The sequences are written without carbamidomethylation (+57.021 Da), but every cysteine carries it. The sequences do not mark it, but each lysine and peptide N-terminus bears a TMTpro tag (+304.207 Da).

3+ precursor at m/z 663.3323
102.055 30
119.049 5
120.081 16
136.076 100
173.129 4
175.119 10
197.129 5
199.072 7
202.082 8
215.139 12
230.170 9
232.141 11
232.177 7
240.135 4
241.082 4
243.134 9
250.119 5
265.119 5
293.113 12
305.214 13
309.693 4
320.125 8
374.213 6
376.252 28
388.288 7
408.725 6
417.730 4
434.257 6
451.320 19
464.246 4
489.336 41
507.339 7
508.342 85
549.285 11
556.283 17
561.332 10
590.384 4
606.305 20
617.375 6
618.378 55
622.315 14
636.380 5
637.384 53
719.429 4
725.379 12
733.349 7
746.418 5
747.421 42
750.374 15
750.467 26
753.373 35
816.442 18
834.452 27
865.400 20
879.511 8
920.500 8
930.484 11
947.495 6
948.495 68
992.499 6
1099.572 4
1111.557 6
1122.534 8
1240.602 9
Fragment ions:
- 175.119: y1
- 464.246: y4
- 622.315: y6
- 750.374: y7
- 865.400: y8
- 1122.534: y11
- 434.257: b1
- 549.285: b2
- 606.305: b3
- 753.373: b4
- 733.349: y7-NH3
- 992.499: b7-H2O
- 725.379: a4
- 102.055: imm E
- 120.081: imm F
- 305.214: cleaved tag
Peptide call: EN(deam)GFIGSIDQGTTSTR - confident
PTMs: deamidation on N2 | Mass error: -3.4 ppm | Share of listed intensity explained: 22% | Bonds covered: 10 of 15 | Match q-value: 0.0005 | Precursor neutral mass: 1986.975 Da | Residues the ladder does not order: G6-I8, G11-T12, T13-T15

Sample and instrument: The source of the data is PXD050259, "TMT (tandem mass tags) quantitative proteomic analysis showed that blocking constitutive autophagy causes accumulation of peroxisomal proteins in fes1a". Species of origin: Arabidopsis thaliana. Conditions of this sample: material: seedlings; medium: MS solid medium. Digest: trypsin. Instrument used: Q Exactive HF. Fragmentation used: HCD.